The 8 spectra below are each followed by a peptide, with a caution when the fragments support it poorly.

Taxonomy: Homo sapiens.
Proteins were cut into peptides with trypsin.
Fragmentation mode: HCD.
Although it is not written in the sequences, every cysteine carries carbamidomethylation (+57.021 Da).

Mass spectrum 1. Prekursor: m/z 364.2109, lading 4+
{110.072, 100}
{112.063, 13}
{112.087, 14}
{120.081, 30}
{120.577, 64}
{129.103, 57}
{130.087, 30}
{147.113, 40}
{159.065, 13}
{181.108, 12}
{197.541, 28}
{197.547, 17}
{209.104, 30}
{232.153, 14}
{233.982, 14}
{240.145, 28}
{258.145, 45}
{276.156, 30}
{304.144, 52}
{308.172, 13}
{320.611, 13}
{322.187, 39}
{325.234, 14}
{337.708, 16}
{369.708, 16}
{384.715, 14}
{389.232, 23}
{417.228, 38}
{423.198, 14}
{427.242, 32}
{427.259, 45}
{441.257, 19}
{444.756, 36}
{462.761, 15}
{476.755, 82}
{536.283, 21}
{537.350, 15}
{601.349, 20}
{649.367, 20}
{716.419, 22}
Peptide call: RM(ox)LLAHVDLIEK (high)
PTMs: oxidation on M2 | Bond coverage: 9 of 11
Assignments: immonium H = 110.072; b8++ = 476.755; y1-H2O+ = 129.103; b2+ = 304.144; y2-H2O+ = 258.145; y1+ = 147.113; internal-LAH = 322.187; b3+ = 417.228; y7++ = 427.242; internal-AH = 209.104; y2+ = 276.156; y1-NH3+ = 130.087; b2-CH4SO+ = 240.145; a3+ = 389.232; y6+ = 716.419; b5+ = 601.349; y11++ = 649.367; b6++ = 369.708; b5-CH4SO+ = 537.350; y8++ = 462.761; internal-AHVD = 423.198; immonium R-NH3 = 112.087; internal-AHV = 308.172; internal-AH-CO = 181.108

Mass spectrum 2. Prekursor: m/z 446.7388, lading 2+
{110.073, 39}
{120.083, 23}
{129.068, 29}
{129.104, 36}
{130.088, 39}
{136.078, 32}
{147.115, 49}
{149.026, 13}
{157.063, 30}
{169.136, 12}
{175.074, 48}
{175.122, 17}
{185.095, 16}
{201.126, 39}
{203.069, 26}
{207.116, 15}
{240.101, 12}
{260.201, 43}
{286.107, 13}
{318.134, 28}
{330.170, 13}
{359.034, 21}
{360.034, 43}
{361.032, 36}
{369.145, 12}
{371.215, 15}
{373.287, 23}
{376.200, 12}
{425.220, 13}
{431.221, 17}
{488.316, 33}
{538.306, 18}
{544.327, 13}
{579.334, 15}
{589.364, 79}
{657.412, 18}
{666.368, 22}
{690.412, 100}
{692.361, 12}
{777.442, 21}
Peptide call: N(deam)STTDILK (high)
PTMs: deamidation on N1 | Bond coverage: 7 of 7
Assignments: y6+ = 690.412; y5+ = 589.364; y1+ = 147.115; a2+ = 175.074; y2+ = 260.201; y1-NH3+ = 130.088; y1-H2O+ = 129.104; y4+ = 488.316; internal-TTD = 318.134; b2+ = 203.069; y3+ = 373.287; y7+ = 777.442; internal-TTDI = 431.221; b3-H2O+ = 286.107; internal-TDI = 330.170

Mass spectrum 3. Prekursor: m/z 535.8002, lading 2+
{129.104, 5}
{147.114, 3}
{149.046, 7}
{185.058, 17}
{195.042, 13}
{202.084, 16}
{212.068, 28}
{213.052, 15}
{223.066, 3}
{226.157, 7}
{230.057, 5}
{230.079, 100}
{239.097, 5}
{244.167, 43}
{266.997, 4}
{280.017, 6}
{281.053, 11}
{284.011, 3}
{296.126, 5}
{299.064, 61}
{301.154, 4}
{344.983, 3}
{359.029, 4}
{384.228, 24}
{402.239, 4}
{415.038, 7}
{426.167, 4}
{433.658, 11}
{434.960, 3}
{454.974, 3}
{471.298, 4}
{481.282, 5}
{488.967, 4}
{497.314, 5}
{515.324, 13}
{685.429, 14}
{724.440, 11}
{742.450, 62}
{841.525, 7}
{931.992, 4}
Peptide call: NN(deam)VGGLIGTPK (low) / N(deam)NVGGLIGTPK (low)
Assignments for the first candidate: b2+ = 230.079; y8+ = 742.450; y2+ = 244.167; b2-H2O+ = 212.068; y4-H2O+ = 384.228; a2+ = 202.084; b2-NH3+ = 213.052; y7+ = 685.429; y5+ = 515.324; y8-H2O+ = 724.440; y9+ = 841.525; y2-H2O+ = 226.157; y1-H2O+ = 129.104; y5-H2O+ = 497.314; b5-NH3+ = 426.167; a3+ = 301.154; y4+ = 402.239; y1+ = 147.114

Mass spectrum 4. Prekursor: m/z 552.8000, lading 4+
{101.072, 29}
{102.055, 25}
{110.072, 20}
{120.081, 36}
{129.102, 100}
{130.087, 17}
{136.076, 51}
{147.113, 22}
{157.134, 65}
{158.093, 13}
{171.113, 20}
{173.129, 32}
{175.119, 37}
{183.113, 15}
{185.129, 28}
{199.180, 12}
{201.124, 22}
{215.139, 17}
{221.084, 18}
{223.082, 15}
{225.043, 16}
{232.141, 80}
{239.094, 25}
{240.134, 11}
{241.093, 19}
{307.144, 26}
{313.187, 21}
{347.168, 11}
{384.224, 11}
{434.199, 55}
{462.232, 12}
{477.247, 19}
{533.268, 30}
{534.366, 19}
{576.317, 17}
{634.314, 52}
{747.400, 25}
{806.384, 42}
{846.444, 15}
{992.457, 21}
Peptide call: ALQALQQEHKAEIITVSDGR at M+1 (fairly high)
PTMs: none | Bond coverage: 10 of 19
Assignments: y2+ = 232.141; a2+ = 157.134; y4+ = 434.199; y6+ = 634.314; y1+ = 175.119; y5+ = 533.268; immonium Q = 101.072; b2+ = 185.129; y7+ = 747.400; immonium E = 102.055; b3+ = 313.187; immonium H = 110.072; y1-NH3+ = 158.093; y3+ = 347.168; b4+ = 384.224

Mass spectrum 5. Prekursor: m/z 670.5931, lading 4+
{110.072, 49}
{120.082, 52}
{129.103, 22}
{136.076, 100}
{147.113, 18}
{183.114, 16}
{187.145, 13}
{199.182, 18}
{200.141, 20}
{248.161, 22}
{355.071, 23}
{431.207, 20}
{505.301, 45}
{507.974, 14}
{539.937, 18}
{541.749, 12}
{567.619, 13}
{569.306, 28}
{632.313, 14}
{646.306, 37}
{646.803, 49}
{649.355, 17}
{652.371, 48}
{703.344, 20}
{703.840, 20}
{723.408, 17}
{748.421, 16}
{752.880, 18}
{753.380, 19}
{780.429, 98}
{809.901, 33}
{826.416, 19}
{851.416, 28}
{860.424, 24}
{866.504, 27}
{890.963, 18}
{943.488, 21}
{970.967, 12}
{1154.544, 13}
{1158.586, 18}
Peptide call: QVMNTHFNSLHIVNTYGAFGSITK (fairly high)
PTMs: none | Bond coverage: 8 of 23
Assignments: immonium Y = 136.076; y8+ = 780.429; immonium F = 120.082; immonium H = 110.072; b11-NH3++ = 646.803; y6+ = 652.371; y5+ = 505.301; b11-H2O++ = 646.306; b14-NH3++ = 809.901; b15-NH3++ = 860.424; y1-H2O+ = 129.103; y2+ = 248.161; y9+ = 943.488; b12-NH3++ 13C = 703.840; a2+ = 200.141; b12-NH3++ = 703.344; b13-NH3++ 13C = 753.380; b13-NH3++ = 752.880; y11+ = 1158.586; y1+ = 147.113; y7+ = 723.408; b10-H2O+ = 1154.544

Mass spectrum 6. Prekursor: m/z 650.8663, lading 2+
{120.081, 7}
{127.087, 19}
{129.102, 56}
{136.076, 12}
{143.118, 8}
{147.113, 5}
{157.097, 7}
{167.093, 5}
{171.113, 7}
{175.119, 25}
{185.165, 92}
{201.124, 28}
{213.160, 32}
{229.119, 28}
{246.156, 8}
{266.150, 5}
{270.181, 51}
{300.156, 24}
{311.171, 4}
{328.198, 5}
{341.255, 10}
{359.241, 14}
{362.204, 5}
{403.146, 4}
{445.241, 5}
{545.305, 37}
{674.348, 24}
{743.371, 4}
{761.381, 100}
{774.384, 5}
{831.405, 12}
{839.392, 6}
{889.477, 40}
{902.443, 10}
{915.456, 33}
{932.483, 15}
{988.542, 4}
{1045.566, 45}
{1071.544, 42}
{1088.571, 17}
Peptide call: (carb)-VIGVKSEGEIAR (fairly high)
PTMs: carbamylation on the N-terminus | Bond coverage: 9 of 11
Assignments: y7+ = 761.381; internal-IGV = 270.181; y10+ = 1045.566; y8+ = 889.477; y5+ = 545.305; y1+ = 175.119; y6+ = 674.348; internal-GEI = 300.156; y3+ = 359.241; y2+ = 246.156; y8++ = 445.241; y9+ = 988.542; internal-SEGE = 403.146; y7-H2O+ = 743.371

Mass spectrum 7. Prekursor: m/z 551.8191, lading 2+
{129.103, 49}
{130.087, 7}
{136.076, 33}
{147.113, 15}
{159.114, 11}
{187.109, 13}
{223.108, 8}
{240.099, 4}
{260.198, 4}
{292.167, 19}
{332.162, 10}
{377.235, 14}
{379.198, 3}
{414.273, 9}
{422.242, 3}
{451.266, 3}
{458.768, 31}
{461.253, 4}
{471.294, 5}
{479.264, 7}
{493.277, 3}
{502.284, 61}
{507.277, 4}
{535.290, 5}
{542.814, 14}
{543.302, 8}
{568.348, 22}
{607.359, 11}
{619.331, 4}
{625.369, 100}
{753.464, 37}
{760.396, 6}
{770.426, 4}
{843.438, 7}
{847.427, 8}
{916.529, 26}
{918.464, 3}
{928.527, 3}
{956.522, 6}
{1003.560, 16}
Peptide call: VSYKGPGPGIK (high)
PTMs: none | Bond coverage: 9 of 10
Assignments: y7+ = 625.369; y10++ = 502.284; y1-H2O+ = 129.103; y8+ = 753.464; immonium Y = 136.076; y9++ = 458.768; y9+ = 916.529; y6+ = 568.348; internal-YK = 292.167; y10+ = 1003.560; y1+ = 147.113; parent-H2O++ = 542.814; y8++ = 377.235; b2+ = 187.109; a2+ = 159.114; b3-H2O+ = 332.162; y4+ = 414.273; parent-NH3++ = 543.302; y1-NH3+ = 130.087; b9+ = 843.438; b10+ = 956.522; y5+ = 471.294; b5+ = 535.290; y2+ = 260.198; y10-H2O++ = 493.277; internal-SYK = 379.198; a10+ = 928.527; internal-PGPGI = 422.242

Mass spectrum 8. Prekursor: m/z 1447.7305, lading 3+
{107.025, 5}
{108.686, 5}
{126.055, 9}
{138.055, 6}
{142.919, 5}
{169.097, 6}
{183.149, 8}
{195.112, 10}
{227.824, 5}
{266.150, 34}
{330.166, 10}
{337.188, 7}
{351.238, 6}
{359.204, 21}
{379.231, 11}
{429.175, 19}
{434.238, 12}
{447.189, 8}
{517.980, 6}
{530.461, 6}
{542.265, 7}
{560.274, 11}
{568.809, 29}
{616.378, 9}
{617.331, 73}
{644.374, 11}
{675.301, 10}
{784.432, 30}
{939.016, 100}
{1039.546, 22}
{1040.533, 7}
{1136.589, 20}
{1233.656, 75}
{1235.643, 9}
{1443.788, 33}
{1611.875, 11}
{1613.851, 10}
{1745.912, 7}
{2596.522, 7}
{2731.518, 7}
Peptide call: (pyro)-QYATLDVYNPFETREPPPAYEPPAPAPLPPPSAPSLQPSR (fairly high)
PTMs: cyclisation to pyroglutamate on the N-terminus | Bond coverage: 11 of 39
Assignments: y19++ = 939.016; y12+ = 1233.656; y12++ = 617.331; internal-PPA = 266.150; y14+ = 1443.788; y7+ = 784.432; y11++ = 568.809; y10+ = 1039.546; y3+ = 359.204; y11+ = 1136.589; b4-H2O+ = 429.175; internal-PPAPA = 434.238; b5+ = 560.274; internal-PAPL = 379.231; y16+ = 1611.875; b6+ = 675.301; internal-TLD = 330.166; internal-PP = 195.112; b4+ = 447.189; internal-PAPA = 337.188; b5-H2O+ = 542.265; internal-PA = 169.097